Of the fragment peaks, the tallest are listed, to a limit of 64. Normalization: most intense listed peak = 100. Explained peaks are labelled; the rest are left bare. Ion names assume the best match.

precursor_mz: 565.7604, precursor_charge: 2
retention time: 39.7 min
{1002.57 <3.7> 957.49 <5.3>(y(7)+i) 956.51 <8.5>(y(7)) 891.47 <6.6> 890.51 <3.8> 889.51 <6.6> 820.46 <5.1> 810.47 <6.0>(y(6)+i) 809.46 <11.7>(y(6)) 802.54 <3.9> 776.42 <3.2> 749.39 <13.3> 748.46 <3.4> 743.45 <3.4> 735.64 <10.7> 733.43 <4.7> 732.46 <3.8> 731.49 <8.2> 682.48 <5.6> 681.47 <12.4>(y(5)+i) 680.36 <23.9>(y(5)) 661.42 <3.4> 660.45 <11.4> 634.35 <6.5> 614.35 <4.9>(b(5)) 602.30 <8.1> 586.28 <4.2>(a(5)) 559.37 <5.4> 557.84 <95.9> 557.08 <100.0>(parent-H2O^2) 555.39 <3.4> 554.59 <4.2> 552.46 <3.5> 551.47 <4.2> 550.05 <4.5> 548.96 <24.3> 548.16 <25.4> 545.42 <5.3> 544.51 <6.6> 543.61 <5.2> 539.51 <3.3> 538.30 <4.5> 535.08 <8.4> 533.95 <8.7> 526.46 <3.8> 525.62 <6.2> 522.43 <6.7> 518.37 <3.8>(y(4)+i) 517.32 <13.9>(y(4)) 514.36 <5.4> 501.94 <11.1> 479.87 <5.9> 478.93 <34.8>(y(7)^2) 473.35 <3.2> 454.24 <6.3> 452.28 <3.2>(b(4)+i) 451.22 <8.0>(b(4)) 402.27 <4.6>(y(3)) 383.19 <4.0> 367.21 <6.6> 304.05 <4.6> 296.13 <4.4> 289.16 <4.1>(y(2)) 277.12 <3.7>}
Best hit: SSFEYDINR - 0.99
Modified residues: none
Formula: C49H71N13O18
Monoisotopic mass: 1129.5040 Da
Precursor mass error: +2.0 ppm
Matched intensity: 38%
Bonds covered: 6 of 8
From protein: Glycosidase (SAMN02745229_01929, A0A1M5Z2S8)
Precursor neutral mass: 1129.506 Da
Residues whose order the peaks leave open: N8-R9

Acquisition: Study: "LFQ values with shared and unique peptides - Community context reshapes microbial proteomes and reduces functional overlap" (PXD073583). Recorded for this sample: medium: YCFA medium. Proteolysis: trypsin. Precursors were fragmented using CID. Low-resolution MS/MS; allow 0.5 m/z on fragment masses.